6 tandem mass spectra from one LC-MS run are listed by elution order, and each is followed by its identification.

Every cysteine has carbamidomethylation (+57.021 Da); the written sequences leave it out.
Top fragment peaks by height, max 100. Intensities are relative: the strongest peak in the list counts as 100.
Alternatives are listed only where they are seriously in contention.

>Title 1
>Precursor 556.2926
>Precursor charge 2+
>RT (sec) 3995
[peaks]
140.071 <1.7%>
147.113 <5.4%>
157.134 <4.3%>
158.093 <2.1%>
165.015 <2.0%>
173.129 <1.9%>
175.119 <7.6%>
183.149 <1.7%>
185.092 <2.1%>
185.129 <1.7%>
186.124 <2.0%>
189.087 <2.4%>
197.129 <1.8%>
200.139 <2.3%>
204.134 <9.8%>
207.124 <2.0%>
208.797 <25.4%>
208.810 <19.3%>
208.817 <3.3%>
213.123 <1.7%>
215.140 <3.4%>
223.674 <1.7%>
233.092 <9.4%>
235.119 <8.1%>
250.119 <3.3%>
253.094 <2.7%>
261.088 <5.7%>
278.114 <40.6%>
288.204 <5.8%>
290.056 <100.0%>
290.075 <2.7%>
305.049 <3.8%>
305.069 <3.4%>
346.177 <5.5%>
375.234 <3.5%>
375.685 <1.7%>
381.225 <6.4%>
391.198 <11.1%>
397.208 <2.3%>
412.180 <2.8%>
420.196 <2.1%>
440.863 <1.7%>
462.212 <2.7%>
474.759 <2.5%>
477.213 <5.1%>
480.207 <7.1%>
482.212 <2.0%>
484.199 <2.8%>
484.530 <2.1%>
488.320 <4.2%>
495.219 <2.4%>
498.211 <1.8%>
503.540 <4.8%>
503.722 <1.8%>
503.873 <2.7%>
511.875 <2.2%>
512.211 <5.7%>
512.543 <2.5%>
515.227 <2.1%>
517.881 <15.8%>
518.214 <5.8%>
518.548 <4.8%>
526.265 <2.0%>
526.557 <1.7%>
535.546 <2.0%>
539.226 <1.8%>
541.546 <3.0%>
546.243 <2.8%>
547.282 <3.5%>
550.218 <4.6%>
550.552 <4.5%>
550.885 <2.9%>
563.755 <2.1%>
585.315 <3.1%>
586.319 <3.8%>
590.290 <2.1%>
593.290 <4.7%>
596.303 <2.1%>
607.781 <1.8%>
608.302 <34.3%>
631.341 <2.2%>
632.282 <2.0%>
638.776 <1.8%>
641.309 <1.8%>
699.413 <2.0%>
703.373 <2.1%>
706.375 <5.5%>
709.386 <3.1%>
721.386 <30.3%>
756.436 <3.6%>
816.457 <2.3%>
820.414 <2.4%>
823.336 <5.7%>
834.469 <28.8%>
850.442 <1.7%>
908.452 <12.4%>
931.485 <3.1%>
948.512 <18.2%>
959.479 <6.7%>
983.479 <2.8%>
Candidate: YNILPVADGK with a sodium ion in place of a proton (+21.982 Da); the site is not settled
Conf.: fairly high
Lower-ranked matches: -
Protein's organism: Mus musculus
Marked peaks:
mz,ion
147.113,y1
186.124,y2-H2O
204.134,y2
250.119,a2
261.088,b2-NH3
278.114,b2
391.198,b3
412.180,y4
474.759,y9²⁺
547.282,prec-H2O²⁺
590.290,y6-H2O
608.302,y6
703.373,y7-H2O
721.386,y7
816.457,y8-H2O
834.469,y8
908.452,b8
931.485,y9-NH3
948.512,y9

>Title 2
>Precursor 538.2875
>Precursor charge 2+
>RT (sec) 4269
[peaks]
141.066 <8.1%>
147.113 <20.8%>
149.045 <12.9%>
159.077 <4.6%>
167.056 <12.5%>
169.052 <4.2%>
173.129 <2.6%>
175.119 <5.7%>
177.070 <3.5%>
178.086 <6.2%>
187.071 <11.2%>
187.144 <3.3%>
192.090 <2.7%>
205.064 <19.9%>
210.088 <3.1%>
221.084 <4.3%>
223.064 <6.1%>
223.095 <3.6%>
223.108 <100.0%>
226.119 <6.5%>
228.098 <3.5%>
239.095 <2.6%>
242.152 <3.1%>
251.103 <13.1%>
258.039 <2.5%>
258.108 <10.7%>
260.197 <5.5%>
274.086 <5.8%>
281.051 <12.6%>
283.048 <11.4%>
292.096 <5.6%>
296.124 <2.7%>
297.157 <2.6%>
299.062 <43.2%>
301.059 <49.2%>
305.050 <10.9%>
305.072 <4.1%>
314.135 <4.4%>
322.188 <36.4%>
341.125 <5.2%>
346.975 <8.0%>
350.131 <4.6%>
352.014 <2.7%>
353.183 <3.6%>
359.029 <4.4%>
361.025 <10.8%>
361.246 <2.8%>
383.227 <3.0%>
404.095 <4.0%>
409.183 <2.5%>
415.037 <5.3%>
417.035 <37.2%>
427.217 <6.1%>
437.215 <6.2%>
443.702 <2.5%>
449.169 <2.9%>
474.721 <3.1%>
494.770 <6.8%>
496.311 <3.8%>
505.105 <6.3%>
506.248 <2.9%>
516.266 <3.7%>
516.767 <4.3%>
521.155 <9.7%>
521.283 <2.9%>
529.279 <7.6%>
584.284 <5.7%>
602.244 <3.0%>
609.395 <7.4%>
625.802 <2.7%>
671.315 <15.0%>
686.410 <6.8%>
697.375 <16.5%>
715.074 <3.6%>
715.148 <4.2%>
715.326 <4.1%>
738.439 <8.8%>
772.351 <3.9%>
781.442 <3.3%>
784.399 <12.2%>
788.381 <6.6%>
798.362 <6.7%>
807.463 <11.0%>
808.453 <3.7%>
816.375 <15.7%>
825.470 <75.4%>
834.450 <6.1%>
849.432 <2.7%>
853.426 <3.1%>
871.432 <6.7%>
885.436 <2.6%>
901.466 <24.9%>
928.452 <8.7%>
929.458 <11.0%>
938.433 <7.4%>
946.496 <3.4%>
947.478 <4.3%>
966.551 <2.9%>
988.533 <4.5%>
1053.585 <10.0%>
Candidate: SYSEILTLK + a sodium ion in place of a proton (+21.982 Da) (site open)
Conf.: fairly high
Lower-ranked matches: -
Protein's organism: Mus musculus
Marked peaks:
mz,ion
147.113,y1
223.108,a2
251.103,b2
260.197,y2
361.246,y3
494.770,y8²⁺
529.279,prec-H2O²⁺
602.244,b5
715.326,b6
738.439,y6
788.381,a7
798.362,b7-H2O
807.463,y7-H2O
816.375,b7
825.470,y7
901.466,a8
929.458,b8
988.533,y8

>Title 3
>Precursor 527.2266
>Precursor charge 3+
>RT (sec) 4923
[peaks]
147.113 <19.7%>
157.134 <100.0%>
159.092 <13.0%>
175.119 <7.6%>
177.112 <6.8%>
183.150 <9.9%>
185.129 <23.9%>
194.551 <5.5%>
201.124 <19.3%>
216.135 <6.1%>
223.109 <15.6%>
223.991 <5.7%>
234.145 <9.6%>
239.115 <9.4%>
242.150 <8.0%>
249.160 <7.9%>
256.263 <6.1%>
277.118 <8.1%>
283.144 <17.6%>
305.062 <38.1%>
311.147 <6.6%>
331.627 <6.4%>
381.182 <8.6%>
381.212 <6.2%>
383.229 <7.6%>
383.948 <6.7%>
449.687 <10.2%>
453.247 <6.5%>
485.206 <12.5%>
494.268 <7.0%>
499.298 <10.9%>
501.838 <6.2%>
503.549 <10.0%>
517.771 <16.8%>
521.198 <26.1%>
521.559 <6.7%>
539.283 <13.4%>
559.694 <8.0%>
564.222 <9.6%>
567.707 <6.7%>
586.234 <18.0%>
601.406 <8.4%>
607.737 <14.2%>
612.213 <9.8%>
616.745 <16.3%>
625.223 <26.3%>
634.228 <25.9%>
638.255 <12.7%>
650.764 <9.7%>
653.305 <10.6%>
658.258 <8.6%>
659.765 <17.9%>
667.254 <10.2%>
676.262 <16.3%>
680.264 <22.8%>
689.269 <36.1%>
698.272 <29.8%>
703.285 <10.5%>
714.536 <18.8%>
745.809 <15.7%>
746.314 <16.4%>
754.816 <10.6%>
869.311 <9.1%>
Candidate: ALYFEYTDGTFSK, carrying a calcium ion in place of two protons (+37.947 Da) at an undetermined site
Conf.: fairly high
Lower-ranked matches: -
Protein's organism: Mus musculus
Marked peaks:
mz,ion
147.113,y1
157.134,a2
185.129,b2
216.135,y2-H2O
234.145,y2
381.212,y3
503.549,y12³⁺
539.283,y5
607.737,y10-H2O²⁺
616.745,y10²⁺
689.269,y11-H2O²⁺
698.272,y11²⁺
745.809,y12-H2O²⁺
746.314,y12-H2O²⁺ iso1
754.816,y12²⁺

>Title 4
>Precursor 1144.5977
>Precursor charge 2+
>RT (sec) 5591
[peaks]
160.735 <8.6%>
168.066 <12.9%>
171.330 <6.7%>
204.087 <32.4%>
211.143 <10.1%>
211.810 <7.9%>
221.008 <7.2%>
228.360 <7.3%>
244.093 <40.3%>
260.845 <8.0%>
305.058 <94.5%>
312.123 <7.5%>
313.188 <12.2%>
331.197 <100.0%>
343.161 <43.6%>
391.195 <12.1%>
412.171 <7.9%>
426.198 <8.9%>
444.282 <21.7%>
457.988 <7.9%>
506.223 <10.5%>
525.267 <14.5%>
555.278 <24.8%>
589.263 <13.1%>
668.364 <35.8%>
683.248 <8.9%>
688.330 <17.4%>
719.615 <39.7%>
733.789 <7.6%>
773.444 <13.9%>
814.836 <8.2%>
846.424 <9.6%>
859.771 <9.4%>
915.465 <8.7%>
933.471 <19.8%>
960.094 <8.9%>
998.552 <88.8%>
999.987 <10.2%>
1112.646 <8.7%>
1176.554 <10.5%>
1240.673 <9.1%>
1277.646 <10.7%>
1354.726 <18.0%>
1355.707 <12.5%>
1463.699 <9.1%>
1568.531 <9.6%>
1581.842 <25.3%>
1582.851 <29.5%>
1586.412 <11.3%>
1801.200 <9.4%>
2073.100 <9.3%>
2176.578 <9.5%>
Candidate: DQVYTVNLNEIPQTEVIPSK via the M+1 peak
Conf.: high
Lower-ranked matches: -
PTMs: none
Formula: C101H163N25O35
Theoretical neutral mass: 2286.1743 Da
Protein's organism: Mus musculus
Stretches of unproven order: D1-Q2, T5-V6, N7-L8, P12-Q13, T14-V16, P18-K20
Marked peaks:
mz,ion
211.143,int IP
244.093,b2
313.188,y3-H2O
331.197,y3
343.161,b3
391.195,int QVY
444.282,y4
506.223,b4
555.278,int PQTEV
589.263,b5-H2O
668.364,int PQTEVI
688.330,b6-H2O
773.444,y7
915.465,b8-H2O
933.471,b8
998.552,y9
1176.554,b10
1240.673,y11
1354.726,y12
1581.842,y14
1582.851,y14 iso1

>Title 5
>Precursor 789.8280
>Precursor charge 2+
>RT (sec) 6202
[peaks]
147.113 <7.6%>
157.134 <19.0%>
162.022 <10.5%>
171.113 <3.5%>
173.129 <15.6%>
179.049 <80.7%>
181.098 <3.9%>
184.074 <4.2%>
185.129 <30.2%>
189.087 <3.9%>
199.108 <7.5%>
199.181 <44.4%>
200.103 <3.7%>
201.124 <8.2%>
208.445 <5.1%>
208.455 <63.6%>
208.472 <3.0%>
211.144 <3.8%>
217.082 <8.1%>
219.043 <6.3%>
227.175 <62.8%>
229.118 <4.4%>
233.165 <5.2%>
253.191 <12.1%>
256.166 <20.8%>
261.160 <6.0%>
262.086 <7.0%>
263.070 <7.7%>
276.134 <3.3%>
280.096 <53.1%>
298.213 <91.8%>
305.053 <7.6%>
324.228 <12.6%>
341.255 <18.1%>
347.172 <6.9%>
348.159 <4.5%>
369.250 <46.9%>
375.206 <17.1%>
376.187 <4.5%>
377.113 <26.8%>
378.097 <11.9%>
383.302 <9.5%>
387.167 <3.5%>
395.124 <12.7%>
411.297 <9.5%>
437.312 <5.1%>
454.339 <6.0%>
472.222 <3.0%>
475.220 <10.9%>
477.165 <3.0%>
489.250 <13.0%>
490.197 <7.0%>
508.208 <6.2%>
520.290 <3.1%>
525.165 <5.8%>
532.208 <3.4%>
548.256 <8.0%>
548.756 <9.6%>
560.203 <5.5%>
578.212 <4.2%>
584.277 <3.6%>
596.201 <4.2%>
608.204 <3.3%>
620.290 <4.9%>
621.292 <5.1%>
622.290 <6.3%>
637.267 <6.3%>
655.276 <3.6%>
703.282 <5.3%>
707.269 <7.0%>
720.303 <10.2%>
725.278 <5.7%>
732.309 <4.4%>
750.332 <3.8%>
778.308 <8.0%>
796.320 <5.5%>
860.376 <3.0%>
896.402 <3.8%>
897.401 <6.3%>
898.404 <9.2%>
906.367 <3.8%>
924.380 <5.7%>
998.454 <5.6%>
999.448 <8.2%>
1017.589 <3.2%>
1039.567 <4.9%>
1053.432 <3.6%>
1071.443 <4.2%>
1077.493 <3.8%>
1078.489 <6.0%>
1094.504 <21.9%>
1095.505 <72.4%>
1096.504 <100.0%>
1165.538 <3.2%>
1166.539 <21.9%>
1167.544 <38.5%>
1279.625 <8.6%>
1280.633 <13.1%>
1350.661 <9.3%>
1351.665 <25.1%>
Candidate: TVM[Oxidation]DDFAQFLDTC
Conf.: high
Lower-ranked matches: -
PTMs: oxidation on M3
Formula: C67H99N15O25S2
Theoretical neutral mass: 1577.6378 Da
Protein's organism: Mus musculus
Cleavage: one end was not made by the enzyme
Stretches of unproven order: T1-V2
Marked peaks:
mz,ion
173.129,a2
179.049,y1
201.124,b2
262.086,y2-H2O
280.096,y2
347.172,int FAQ
348.159,b3
376.187,int FLD
377.113,y3-H2O
378.097,int M[Oxidation]DD
395.124,y3
477.165,int VM[Oxidation]DD
490.197,y4-H2O
508.208,y4
525.165,int M[Oxidation]DDF
560.203,b5-H2O
578.212,b5
637.267,y5-H2O
655.276,y5
707.269,b6-H2O
725.278,b6
778.308,b7-H2O
796.320,b7
860.376,b8-CH4SO
906.367,b8-H2O
924.380,b8
1053.432,b9-H2O
1071.443,b9

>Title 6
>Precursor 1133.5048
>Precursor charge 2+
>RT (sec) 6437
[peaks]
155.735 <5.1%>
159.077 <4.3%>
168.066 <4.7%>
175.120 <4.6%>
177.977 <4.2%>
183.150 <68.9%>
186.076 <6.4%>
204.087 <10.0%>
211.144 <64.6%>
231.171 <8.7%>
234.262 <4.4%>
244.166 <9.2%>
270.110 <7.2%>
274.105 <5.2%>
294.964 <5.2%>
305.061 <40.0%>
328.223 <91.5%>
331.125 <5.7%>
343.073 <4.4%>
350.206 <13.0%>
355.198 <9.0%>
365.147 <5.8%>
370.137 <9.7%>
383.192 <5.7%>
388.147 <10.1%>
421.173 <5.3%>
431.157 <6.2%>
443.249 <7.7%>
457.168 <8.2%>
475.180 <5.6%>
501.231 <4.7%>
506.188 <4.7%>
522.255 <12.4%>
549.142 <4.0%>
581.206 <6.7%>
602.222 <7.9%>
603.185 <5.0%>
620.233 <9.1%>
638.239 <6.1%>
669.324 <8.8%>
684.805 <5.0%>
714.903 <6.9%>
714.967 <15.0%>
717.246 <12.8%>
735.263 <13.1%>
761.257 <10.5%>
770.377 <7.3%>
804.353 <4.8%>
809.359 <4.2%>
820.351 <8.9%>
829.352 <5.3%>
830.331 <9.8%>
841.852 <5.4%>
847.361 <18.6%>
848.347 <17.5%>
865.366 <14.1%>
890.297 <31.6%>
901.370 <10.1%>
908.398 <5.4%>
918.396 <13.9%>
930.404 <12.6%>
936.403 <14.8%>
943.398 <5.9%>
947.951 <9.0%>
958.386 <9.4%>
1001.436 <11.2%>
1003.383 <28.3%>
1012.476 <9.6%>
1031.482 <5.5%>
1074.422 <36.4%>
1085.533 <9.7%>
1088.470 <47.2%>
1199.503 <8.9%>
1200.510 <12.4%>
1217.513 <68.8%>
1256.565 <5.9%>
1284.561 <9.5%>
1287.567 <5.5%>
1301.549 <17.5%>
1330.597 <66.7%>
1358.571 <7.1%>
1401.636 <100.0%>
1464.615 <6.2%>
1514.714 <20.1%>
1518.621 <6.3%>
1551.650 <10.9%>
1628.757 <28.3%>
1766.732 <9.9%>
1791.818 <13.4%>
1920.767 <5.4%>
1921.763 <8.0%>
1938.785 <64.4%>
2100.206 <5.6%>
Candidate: GGTGDSYNLAIESACTFGDPIV with a sodium ion in place of a proton (+21.982 Da) (unlocalised)
Conf.: fairly high
Lower-ranked matches: -
Protein's organism: Mus musculus
Marked peaks:
mz,ion
159.077,int GT
183.150,int PI-CO
211.144,int PI
231.171,y2
274.105,int TGD
328.223,y3
331.125,int GTGD
365.147,int SYN
370.137,b5-H2O
388.147,b5
457.168,b6-H2O
475.180,b6
522.255,y5
620.233,b7-H2O
638.239,b7
669.324,y6
735.263,b8-NH3
770.377,y7
847.361,b9-H2O
848.347,b9-NH3
865.366,b9
918.396,b10-H2O
930.404,y8
936.403,b10
1001.436,y9
1031.482,b11-H2O
1088.470,y10
1199.503,y11-H2O
1200.510,y11-H2O iso1
1217.513,y11
1330.597,y12
1401.636,y13
1514.714,y14
1628.757,y15
1791.818,y16
1920.767,b19-H2O
1921.763,b19-NH3
1938.785,b19

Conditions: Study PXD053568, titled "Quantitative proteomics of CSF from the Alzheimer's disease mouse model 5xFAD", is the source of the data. The sample originates from Mus musculus. The study tests how amyloid pathology in the 5xFAD Alzheimer's disease mouse model changes the cerebrospinal fluid proteome, using an improved CSF collection method. CSF from 7-month-old 5xFAD mice and wild-type littermates (n = 5 each) was analysed by label-free LC-MS/MS with both data-dependent and data-independent acquisition. Sample conditions: material: cerebrospinal fluid. The protease here was trypsin. Instrument and fragmentation method: Q Exactive HF, HCD.